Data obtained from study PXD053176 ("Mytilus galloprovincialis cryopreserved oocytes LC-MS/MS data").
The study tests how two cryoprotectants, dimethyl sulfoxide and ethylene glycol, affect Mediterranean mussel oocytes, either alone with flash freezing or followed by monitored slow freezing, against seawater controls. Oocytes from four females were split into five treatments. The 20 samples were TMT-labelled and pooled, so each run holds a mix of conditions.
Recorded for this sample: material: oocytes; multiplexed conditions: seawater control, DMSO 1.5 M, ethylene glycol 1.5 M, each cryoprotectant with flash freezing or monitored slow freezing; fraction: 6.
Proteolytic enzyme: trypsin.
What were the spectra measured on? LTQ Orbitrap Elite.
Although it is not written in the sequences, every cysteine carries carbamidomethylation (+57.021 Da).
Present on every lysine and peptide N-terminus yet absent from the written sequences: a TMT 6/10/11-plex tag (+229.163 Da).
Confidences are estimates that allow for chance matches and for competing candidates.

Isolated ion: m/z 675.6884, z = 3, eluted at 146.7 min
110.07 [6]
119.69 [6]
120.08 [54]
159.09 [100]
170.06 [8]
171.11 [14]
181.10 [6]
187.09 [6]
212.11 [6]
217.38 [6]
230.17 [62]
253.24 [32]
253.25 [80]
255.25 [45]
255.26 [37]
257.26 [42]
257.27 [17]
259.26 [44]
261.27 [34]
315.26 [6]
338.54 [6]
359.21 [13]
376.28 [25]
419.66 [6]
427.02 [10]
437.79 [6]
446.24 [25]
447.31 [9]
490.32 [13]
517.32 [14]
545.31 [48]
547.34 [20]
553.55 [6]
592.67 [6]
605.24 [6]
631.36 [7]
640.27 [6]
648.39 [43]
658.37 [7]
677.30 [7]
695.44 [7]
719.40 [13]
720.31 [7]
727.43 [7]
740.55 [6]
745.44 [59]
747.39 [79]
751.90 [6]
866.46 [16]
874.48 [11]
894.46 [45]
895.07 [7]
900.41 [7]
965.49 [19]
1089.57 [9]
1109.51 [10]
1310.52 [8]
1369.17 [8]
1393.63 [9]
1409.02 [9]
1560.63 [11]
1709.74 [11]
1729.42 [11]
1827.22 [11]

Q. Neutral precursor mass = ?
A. 2024.043 Da [(m/z − 1.00728) × 3].

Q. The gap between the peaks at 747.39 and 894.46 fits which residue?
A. For a gap of 147.07, the match is phenylalanine (F), with residue mass 147.07.

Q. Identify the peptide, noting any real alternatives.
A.
#1 ESVMAFAWEPTGNK - high, 99%

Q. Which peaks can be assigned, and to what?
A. 120.08 -> immonium F, 159.09 -> immonium W, 230.17 -> whole tag, 359.21 -> b1, 376.28 -> y1, 446.24 -> b2, 490.32 -> y2, 517.32 -> a3, 545.31 -> b3, 547.34 -> y3, 631.36 -> y4-NH3, 648.39 -> y4, 719.40 -> a5, 727.43 -> y5-H2O, 745.44 -> y5, 747.39 -> b5, 866.46 -> a6, 874.48 -> y6, 894.46 -> b6, 965.49 -> b7

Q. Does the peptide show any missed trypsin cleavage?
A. None were missed.